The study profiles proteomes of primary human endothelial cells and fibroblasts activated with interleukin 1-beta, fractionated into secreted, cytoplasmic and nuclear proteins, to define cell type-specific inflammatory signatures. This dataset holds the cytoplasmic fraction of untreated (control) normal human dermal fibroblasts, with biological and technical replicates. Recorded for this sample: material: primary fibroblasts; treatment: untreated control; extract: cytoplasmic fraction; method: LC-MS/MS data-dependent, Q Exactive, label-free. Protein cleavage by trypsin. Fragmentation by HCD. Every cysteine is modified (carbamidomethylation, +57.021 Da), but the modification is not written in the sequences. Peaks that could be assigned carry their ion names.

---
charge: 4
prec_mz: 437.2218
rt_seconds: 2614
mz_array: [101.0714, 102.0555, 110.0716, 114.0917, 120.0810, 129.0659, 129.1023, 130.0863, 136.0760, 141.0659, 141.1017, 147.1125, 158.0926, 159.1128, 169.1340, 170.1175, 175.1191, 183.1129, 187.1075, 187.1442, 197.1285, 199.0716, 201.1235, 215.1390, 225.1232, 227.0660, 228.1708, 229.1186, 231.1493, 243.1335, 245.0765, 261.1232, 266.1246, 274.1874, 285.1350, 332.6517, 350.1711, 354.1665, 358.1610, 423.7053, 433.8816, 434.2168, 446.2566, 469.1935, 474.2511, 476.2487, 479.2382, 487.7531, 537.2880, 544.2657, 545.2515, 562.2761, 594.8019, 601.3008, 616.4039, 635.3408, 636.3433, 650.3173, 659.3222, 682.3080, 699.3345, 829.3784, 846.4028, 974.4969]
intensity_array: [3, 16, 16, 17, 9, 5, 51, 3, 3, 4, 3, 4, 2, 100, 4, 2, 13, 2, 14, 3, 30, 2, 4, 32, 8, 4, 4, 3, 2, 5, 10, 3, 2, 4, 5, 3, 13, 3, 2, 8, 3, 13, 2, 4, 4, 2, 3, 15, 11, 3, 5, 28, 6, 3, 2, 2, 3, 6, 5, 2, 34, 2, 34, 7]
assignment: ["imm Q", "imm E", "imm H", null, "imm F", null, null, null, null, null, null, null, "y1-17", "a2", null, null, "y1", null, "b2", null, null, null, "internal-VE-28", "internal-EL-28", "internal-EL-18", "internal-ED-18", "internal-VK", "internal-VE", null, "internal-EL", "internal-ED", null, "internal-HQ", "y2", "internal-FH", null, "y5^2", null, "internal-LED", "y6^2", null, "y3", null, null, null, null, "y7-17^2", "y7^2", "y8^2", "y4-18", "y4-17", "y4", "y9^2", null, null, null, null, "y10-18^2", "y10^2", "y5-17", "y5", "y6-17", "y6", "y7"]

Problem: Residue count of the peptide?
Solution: A total of 14 residues.

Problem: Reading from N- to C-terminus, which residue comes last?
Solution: Arginine, R.

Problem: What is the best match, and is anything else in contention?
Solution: SVELEDVKFHQCVR [confident]

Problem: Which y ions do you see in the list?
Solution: y1, y2, y3, y4, y5, y6, y7, y8, y9 and y10.

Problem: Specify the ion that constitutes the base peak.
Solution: m/z 159.1128 is identified as a2, representing the first 2 residues (SV), charge 1+, minus CO.